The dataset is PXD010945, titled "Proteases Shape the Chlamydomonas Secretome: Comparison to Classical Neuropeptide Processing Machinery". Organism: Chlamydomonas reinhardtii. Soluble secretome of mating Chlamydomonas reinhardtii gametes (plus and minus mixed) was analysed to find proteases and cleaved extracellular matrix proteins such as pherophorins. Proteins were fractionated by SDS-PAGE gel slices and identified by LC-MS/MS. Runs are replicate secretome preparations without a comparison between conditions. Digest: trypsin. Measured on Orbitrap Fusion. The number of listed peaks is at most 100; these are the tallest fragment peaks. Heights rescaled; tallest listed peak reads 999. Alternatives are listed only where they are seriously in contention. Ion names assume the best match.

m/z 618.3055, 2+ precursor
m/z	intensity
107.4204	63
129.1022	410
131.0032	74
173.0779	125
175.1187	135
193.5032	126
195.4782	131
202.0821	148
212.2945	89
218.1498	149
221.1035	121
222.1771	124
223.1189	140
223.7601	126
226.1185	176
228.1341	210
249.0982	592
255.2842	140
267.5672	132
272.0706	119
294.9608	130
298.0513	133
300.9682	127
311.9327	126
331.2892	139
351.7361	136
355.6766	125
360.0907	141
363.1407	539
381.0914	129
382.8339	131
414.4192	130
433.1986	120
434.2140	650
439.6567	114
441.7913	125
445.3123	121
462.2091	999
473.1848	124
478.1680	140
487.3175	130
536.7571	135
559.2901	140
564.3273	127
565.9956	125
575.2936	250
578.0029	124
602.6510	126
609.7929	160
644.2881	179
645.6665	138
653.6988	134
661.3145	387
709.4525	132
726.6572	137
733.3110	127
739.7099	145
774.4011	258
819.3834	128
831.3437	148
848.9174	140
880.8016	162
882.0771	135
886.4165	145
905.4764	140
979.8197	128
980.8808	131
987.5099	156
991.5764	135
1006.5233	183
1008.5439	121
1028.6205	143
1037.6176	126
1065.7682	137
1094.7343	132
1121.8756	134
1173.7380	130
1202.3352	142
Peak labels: y2 218.1498 | a2 221.1035 | b2 249.0982 | b3 363.1407 | a4 434.2140 | b4 462.2091 | b5 575.2936 | parent-NH3(2+) 609.7929 | y6-NH3 644.2881 | y6 661.3145 | y7 774.4011 | y9 987.5099
Best hit: (pyro)-QHNVIAEENKA
ID confidence: high, 99%
Elemental formula: C52H82N16O19; Monoisotopic mass: 1234.5942 Da; Precursor mass error: +1.8 ppm; Share of listed intensity explained: 33%; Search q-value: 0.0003; Residues the ladder does not order: Q1-H2, A6-N9, K10-A11